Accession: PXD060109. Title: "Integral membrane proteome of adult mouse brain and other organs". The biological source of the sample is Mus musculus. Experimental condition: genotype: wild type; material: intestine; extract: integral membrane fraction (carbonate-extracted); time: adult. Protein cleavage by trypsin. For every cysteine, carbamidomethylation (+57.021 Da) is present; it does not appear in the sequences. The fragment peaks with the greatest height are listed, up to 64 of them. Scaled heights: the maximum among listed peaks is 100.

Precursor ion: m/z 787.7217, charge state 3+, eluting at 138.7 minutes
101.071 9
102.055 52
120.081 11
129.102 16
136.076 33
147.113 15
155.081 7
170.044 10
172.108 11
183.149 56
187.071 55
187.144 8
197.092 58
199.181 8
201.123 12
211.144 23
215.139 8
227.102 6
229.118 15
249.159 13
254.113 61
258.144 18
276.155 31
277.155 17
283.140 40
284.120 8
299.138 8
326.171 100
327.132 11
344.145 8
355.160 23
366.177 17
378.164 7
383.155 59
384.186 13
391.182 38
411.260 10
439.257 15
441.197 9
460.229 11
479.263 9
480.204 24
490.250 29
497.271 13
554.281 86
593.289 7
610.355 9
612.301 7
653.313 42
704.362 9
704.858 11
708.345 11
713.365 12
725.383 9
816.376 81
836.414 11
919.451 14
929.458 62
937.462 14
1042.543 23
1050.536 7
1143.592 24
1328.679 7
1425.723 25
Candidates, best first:
1. VN(-nh3)GEPLDLDPGQTLIYYVDEK - more likely than not
Precursor neutral mass: 2360.143 Da
Labelled peaks: 147.11 -> y1+ | 276.16 -> y2+ | 391.18 -> y3+ | 490.25 -> y4+ | 653.31 -> y5+ | 816.38 -> y6+ | 929.46 -> y7+ | 1042.54 -> y8+ | 1143.59 -> y9+ | 1328.68 -> y11+ | 1425.72 -> y12+ | 713.37 -> y12++ | 197.09 -> b2+ | 254.11 -> b3+ | 383.16 -> b4+ | 480.20 -> b5+ | 593.29 -> b6+ | 129.10 -> y1-H2O+ | 258.14 -> y2-H2O+ | 704.36 -> y12-H2O++ | 704.86 -> y12-NH3++ | 355.16 -> a4+ | 155.08 -> internal PG | 183.15 -> internal PL-CO | 187.07 -> internal GE | 187.14 -> internal TL-CO | 201.12 -> internal LD-CO | 211.14 -> internal PL | 215.14 -> internal TL | 227.10 -> internal EP | 229.12 -> internal LD | 249.16 -> internal IY-CO | 277.16 -> internal IY | 283.14 -> internal PGQ | 299.14 -> internal YY-CO | 326.17 -> internal PLD | 327.13 -> internal YY | 344.15 -> internal DLD | 378.16 -> internal YVD | 384.19 -> internal PGQT | 439.26 -> internal PLDL | 441.20 -> internal DLDP | 497.27 -> internal PGQTL | 554.28 -> internal PLDLD | 610.36 -> internal PGQTLI | 101.07 -> immonium Q | 102.06 -> immonium E | 136.08 -> immonium Y